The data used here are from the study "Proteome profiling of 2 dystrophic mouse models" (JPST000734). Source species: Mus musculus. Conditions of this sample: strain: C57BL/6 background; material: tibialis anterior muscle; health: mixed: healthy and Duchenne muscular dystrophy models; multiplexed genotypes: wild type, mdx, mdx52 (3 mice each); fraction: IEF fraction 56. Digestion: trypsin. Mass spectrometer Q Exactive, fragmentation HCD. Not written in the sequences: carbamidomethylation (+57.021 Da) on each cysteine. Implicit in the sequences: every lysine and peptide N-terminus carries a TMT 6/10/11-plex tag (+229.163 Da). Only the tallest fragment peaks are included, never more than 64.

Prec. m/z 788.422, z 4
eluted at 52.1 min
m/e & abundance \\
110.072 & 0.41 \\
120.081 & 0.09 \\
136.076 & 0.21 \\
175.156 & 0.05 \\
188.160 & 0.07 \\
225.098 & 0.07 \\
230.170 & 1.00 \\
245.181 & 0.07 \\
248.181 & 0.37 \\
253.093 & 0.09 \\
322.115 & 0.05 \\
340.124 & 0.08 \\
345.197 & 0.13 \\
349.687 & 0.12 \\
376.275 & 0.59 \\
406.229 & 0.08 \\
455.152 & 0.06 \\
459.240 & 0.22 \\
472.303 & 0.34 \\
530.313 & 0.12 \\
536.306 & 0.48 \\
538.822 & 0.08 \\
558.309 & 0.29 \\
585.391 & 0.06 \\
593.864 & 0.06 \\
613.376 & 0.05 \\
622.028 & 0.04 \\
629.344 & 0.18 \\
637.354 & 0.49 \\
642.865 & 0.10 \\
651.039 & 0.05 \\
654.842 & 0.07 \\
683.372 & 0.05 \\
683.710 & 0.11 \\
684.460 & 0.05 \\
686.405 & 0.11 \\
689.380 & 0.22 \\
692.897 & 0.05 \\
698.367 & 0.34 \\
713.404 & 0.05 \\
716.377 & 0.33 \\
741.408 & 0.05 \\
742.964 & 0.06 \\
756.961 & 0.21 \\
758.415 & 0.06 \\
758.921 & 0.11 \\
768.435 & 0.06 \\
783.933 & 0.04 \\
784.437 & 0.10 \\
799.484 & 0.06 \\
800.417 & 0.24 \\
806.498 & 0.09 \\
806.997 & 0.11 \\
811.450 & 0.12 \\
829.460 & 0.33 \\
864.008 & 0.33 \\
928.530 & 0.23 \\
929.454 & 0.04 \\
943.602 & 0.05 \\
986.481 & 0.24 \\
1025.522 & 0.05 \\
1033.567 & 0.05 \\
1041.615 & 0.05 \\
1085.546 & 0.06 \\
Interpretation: N(deam)NVASLVINKVDHSDVGEYTCK (good)
Formula: C128[13C]12H227N32[15N]3O44S
Calculated monoisotopic mass: 3149.6635 Da
From protein: Titin (Ttn, A2ASS6)
Labelled peaks: 376.275 = y1, 536.306 = y2, 637.354 = y3, 800.417 = y4, 929.454 = y5, 986.481 = y6, 1085.546 = y7, 345.197 = b1, 459.240 = b2, 558.309 = b3, 629.344 = b4, 716.377 = b5, 829.460 = b6, 928.530 = b7, 1041.615 = b8, 756.961 = b10²⁺, 806.498 = b11²⁺, 864.008 = b12²⁺, 622.028 = b13³⁺, 651.039 = b14³⁺, 1033.567 = b15²⁺, 689.380 = b15³⁺, 741.408 = b17³⁺, 698.367 = b5-H2O, 811.450 = b6-H2O, 530.313 = a3, 225.098 = int HS, 253.093 = int DH, 322.115 = int DHS-H2O, 340.124 = int DHS, 455.152 = int DHSD, 585.391 = int INK, 684.460 = int VINK, 686.405 = int NKVD, 110.072 = Imm-H, 136.076 = Imm-Y, 230.170 = intact tag, 806.997 = b11²⁺ 13C